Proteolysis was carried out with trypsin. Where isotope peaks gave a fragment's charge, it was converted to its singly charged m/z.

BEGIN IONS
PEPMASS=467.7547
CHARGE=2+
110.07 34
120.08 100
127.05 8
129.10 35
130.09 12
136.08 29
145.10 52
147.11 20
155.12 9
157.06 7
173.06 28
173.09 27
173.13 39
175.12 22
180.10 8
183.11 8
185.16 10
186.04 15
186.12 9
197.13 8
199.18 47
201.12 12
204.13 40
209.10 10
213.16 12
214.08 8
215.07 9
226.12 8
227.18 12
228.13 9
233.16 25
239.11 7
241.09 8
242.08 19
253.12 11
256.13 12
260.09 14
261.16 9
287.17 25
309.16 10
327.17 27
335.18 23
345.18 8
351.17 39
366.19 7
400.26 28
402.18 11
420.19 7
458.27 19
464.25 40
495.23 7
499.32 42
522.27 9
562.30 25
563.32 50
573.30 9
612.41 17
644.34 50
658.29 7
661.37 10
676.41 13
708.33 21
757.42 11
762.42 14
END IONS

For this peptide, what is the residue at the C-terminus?
K (lysine).

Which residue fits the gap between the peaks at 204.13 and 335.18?
The spacing comes out at 131.05. That corresponds to methionine (M), residue mass 131.04.

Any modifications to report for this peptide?
None to report.

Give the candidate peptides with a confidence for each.
TATVGGIMGK (confident, 99%)

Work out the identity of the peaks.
[(129.10, "y1-H2O"), (130.09, "y1-NH3"), (145.10, "a2"), (147.11, "y1"), (173.09, "b2"), (186.12, "y2-H2O"), (204.13, "y2"), (228.13, "GGI internal"), (256.13, "b3-H2O"), (335.18, "y3"), (562.30, "y6"), (661.37, "y7"), (762.42, "y8")]

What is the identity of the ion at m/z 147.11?
m/z: 147.11 | Ion: y1 | Description: the last residue (K), charge 1+

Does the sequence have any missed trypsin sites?
None.

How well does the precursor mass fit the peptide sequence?
Theoretical m/z = 467.7550, thus error = -0.5 ppm.

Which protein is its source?
Phosphate carrier protein, mitochondrial (LOC118278624, A0A9R0E7A5, Spodoptera frugiperda), residues 288 to 297 (shared; other genes: 1).